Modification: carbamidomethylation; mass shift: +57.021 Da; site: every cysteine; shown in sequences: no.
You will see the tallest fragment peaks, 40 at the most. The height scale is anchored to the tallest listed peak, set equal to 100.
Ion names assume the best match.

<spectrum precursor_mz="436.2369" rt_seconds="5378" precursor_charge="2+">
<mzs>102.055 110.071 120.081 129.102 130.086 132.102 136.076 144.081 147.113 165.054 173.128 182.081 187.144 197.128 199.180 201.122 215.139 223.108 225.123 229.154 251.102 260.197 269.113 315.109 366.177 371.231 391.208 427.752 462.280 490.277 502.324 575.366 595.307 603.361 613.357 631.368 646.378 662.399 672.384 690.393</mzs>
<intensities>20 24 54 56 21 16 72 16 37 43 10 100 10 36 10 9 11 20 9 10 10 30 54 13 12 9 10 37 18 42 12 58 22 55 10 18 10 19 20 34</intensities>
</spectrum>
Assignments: 182.081 -> y1 | 136.076 -> imm(Y) | 575.366 -> a5 | 603.361 -> b5 | 120.081 -> imm(F) | 269.113 -> y2 | 490.277 -> b4 | 690.393 -> b6 | 672.384 -> b6-H2O | 662.399 -> a6 | 462.280 -> a4 | 173.128 -> internal-IS-CO | 251.102 -> y2-H2O | 391.208 -> b3 | 201.122 -> internal-IS
Potential peptides:
- FRSVISY: 95%
Mods: none | Cleavages seen: 4 of 6 | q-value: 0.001 | Species: Homo sapiens | Cleavage: one end was not made by the enzyme | Order taken from the database: F1-S3

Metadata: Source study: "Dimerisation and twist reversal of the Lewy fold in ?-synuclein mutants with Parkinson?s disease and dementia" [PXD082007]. Sample origin: Homo sapiens. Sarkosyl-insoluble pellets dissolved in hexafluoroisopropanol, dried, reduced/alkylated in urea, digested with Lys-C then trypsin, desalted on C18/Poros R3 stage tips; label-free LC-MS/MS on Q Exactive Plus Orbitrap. Sample conditions: material: brain; extract: sarkosyl-insoluble fraction; method: label-free LC-MS/MS, Q Exactive Plus. Proteolysis was carried out with trypsin. The method of fragmentation was HCD.